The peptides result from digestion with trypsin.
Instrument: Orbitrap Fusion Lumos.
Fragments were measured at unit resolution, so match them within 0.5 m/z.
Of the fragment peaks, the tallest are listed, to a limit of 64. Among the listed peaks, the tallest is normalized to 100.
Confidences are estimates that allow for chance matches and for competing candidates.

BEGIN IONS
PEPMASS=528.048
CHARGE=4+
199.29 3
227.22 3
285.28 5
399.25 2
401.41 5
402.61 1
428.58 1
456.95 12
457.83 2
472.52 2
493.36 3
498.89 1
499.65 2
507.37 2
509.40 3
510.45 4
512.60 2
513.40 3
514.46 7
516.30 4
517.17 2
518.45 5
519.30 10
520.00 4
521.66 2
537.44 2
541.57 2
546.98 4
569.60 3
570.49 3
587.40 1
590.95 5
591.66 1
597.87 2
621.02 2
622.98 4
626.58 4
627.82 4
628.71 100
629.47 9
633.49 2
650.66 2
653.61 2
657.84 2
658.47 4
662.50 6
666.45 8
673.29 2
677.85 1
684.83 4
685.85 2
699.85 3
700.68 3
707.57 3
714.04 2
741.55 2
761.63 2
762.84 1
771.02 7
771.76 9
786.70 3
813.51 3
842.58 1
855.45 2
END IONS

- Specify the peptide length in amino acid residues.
  It has 18 residues.

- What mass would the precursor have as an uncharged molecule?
  The expression (m/z − 1.00728) × 4 evaluates to 2108.163 Da.

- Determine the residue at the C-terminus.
  Residue: arginine (R).

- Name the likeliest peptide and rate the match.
  #1 IIIFTTNHKEDLDPALLR - 0.99

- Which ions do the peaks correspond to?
  401.41 y3, 456.95 y8^2+, 628.71 y16^3+, 227.22 b2, 771.02 b13^2+, 666.45 y6-H2O or y17^3+, 402.61 y3 isotope

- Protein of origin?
  ATPase AAA-type core domain-containing protein (SELMODRAFT_59883, D8SA36), residues 5 to 22.

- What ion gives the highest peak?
  m/z 628.71, ion y16^3+, the last 16 residues (IFTTNHKEDLDPALLR), charge 3+.

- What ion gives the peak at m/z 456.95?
  Identity of m/z 456.95: y8^2+ - the last 8 residues (DLDPALLR), charge 2+.